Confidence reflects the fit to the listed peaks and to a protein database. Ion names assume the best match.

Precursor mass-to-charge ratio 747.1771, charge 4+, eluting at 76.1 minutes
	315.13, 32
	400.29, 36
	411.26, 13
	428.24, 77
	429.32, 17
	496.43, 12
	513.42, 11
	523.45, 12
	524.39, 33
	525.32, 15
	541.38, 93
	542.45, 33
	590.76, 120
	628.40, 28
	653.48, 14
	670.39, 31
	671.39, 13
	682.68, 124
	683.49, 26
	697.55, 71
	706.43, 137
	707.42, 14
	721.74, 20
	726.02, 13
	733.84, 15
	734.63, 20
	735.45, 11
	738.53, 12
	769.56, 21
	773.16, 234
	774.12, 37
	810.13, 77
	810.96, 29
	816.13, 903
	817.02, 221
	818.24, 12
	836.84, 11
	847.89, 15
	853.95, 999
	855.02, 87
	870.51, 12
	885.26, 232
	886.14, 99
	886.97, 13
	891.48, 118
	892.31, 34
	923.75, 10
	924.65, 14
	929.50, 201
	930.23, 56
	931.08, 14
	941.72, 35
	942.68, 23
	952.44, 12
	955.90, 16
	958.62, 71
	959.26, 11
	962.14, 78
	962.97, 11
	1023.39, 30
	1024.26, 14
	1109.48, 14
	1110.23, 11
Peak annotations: y16++ = 885.26, y16+++ = 590.76, y18++ +YI = 1023.39, y18+++ = 682.68, y19+++ +A = 706.43, y21+++ +VT = 773.16, y22+++ +E = 816.13, y23+++ +I = 853.95, y24+++ +L = 891.48, y25+++ +N = 929.50, b3 +LSN = 315.13, b4 +L = 428.24, b5 +I = 541.38, b6 +E = 670.39, b7 +V = 769.56, b5-NH3 = 524.39, a4 = 400.29, b4 isotope = 429.32, b5-NH3 isotope = 525.32, b5 isotope = 542.45, b6 isotope = 671.39
Peptide matches:
* LSNLIEVTAYIPGIGHNLQEHSVVLIR (highly likely)
Molecular formula: C135H221N37O39 | Calculated monoisotopic mass: 2984.6447 Da | Mass error: +11.6 ppm | Intensity explained: 72% | Measured neutral mass: 2984.679 Da

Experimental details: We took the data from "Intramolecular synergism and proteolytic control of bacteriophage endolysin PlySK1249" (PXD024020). Species in the dataset: Streptococcus agalactiae FSL S3-026 and Streptococcus dysgalactiae subsp. equisimilis SK1249. Digest: trypsin. The fragment scans are low resolution (about ±0.5 m/z).